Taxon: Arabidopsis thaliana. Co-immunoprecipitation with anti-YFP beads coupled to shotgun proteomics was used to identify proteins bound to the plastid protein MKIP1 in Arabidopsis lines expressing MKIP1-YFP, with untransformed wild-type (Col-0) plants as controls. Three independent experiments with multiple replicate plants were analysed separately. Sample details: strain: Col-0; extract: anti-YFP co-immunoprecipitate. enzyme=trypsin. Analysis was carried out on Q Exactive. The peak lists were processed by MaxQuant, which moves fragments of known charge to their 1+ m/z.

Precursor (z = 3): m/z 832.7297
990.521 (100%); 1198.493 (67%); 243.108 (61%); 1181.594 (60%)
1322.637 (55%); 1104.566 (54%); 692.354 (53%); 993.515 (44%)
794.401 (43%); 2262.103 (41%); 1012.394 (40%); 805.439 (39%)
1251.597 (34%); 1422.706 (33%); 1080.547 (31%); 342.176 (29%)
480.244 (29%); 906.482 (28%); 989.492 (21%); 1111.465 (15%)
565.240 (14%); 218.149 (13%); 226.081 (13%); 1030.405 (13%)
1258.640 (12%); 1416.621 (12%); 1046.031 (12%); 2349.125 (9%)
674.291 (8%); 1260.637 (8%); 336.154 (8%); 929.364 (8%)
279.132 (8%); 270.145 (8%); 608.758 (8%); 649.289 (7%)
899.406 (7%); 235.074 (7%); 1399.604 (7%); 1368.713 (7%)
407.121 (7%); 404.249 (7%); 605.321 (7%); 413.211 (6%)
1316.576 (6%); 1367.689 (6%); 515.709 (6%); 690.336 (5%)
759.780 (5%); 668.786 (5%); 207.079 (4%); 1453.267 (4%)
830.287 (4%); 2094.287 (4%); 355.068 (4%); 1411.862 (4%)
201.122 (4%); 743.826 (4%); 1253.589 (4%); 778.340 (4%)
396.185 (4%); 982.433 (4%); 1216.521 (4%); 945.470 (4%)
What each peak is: none
Likeliest peptide: no peptide assigned